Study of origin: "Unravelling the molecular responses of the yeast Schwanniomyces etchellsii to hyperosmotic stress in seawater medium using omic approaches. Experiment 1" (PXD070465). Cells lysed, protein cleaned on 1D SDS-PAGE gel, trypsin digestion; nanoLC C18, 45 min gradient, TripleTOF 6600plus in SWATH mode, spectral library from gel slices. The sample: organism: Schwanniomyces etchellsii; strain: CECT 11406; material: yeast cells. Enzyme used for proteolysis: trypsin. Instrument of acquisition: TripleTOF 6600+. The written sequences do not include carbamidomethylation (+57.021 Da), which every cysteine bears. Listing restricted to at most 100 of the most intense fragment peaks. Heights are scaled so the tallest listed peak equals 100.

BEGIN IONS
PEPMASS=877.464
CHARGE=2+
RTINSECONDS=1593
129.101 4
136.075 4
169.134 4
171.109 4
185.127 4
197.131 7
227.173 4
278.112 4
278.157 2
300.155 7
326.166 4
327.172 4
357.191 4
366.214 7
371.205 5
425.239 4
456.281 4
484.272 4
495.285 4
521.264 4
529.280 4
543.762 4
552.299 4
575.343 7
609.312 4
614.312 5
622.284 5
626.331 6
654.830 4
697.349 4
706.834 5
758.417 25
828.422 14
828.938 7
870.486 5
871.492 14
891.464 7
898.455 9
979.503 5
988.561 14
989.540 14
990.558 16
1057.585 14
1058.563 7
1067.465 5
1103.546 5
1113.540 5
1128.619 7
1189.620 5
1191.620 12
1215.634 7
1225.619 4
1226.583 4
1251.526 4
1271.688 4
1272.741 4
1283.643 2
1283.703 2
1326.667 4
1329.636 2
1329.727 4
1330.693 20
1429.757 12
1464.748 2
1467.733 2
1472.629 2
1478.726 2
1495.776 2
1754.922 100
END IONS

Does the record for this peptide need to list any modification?
No modification to report.

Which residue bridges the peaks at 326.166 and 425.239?
Gap of 99.073 observed, consistent with residue mass 99.068 for valine (V).

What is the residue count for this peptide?
16 residues in total.

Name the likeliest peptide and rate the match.
VPEVNSAWLGEQGVIR (confidence 99%)

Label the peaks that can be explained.
169.134 a2, 197.131 b2, 326.166 b3, 425.239 b4, 521.264 b5-H2O, 697.349 b7, 758.417 y7, 871.492 y8, 979.503 b9-NH3, 1057.585 y9, 1128.619 y10, 1215.634 y11

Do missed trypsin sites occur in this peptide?
Zero missed sites.